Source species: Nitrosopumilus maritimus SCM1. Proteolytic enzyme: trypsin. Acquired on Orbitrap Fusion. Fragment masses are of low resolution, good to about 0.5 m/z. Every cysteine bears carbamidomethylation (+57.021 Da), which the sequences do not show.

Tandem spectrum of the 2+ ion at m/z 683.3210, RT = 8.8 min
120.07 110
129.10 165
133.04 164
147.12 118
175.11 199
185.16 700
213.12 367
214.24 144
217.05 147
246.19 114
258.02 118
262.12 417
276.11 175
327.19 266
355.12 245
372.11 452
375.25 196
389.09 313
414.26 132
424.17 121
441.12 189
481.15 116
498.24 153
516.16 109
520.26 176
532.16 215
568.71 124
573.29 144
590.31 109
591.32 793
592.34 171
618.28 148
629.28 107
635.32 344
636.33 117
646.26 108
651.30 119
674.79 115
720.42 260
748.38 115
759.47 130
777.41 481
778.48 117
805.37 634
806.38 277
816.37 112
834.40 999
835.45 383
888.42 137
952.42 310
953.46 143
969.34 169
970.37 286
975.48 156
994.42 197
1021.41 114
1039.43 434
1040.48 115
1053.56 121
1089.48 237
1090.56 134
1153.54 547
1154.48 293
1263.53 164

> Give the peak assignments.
[(175.11, "y1"), (276.11, "y2"), (520.26, "y4"), (635.32, "y5"), (748.38, "y6"), (805.37, "y7"), (952.42, "y8"), (1039.43, "y9"), (1153.54, "y10"), (213.12, "b2"), (327.19, "b3"), (414.26, "b4"), (618.28, "b6"), (1021.41, "y9-H2O"), (185.16, "a2"), (590.31, "a6"), (636.33, "y5 iso1"), (806.38, "y7 iso1"), (953.46, "y8 iso1"), (1040.48, "y9 iso1"), (1154.48, "y10 iso1")]

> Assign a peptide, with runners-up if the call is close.
1. LVNSM[Oxidation]GIDDETR	firm

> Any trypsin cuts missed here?
None.